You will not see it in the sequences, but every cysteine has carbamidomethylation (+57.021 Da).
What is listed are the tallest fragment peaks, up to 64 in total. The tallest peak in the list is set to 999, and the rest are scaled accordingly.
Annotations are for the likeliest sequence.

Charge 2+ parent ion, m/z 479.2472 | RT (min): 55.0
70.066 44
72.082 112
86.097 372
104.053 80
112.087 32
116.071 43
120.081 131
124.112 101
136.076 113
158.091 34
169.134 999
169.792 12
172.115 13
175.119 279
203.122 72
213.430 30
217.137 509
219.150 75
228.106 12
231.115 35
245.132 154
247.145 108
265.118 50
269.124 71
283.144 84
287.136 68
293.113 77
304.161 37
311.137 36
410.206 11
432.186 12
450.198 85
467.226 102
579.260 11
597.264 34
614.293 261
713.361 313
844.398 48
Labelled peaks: 175.119 [y1], 304.161 [y2], 467.226 [y3], 614.293 [y4], 713.361 [y5], 844.398 [y6], 245.132 [b2], 158.091 [y1-NH3], 287.136 [y2-NH3], 450.198 [y3-NH3], 597.264 [y4-NH3], 217.137 [a2], 203.122 [int(MV-CO)], 219.150 [int(VF-CO)], 231.115 [int(MV)], 247.145 [int(VF)], 265.118 [int(YE-CO)], 283.144 [int(FY-CO)], 293.113 [int(YE)], 311.137 [int(FY)], 410.206 [int(VFY)], 72.082 [immonium V], 86.097 [immonium L/I], 104.053 [immonium M], 112.087 [immonium R-NH3], 120.081 [immonium F], 136.076 [immonium Y]
Top hit: LMVFYER, firm
Formula: C45H68N10O11S
Mass error: +0.9 ppm
Matched intensity: 71%
Bond coverage: 6 of 6
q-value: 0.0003
Observed mass: 956.480 Da

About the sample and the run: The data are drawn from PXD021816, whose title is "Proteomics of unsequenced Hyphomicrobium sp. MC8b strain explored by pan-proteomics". Sample source (organism): Hyphomicrobium sp. MC8b. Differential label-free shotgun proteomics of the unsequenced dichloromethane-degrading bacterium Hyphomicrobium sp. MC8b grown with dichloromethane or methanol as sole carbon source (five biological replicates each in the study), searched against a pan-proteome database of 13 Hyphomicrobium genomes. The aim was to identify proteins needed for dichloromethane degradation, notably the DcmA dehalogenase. Proteolytic enzyme: trypsin. Spectra from Q Exactive HF.